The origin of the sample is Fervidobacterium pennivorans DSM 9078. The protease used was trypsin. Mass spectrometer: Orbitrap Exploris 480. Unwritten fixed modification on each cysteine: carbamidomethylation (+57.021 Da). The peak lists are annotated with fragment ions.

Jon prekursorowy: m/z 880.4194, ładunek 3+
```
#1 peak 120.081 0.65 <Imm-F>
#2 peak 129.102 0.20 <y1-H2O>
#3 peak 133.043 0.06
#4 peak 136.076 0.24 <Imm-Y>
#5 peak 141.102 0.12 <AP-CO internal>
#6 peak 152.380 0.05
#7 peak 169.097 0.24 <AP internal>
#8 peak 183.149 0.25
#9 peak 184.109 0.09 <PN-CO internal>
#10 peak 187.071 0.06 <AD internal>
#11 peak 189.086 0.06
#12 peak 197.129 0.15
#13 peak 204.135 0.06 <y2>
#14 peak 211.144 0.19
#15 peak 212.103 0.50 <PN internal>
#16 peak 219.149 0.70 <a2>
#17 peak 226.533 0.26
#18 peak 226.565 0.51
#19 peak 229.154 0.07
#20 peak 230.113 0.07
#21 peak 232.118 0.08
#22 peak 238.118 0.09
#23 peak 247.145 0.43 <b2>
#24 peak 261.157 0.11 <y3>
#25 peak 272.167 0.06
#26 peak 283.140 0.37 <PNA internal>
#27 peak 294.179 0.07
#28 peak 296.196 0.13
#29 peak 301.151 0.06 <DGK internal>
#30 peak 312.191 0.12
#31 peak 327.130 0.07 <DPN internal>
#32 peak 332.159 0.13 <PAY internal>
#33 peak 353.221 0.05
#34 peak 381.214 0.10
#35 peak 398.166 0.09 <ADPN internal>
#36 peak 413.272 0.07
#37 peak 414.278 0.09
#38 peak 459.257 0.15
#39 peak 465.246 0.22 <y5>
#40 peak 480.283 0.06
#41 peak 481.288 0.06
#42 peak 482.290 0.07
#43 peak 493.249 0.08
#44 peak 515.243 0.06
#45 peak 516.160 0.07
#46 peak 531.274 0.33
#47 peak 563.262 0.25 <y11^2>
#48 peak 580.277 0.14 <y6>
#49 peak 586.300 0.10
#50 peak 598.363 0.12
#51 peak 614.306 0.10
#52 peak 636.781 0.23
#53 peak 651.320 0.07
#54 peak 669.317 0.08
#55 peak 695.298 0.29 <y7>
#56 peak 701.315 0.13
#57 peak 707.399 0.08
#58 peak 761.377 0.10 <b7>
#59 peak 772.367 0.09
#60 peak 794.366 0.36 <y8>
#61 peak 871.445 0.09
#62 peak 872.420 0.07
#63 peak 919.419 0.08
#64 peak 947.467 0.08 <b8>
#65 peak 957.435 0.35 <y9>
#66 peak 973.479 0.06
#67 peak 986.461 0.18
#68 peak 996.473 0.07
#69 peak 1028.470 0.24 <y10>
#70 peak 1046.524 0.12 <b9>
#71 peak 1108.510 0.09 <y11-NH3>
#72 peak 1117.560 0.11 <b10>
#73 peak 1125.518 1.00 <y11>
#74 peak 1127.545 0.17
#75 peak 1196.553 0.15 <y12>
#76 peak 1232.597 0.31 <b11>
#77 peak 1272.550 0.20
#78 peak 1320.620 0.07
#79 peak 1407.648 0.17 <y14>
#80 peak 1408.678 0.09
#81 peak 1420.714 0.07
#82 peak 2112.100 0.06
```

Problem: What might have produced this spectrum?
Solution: FVVDGKDWVADPNAPAYVDDGFGGK
Match confidence: confident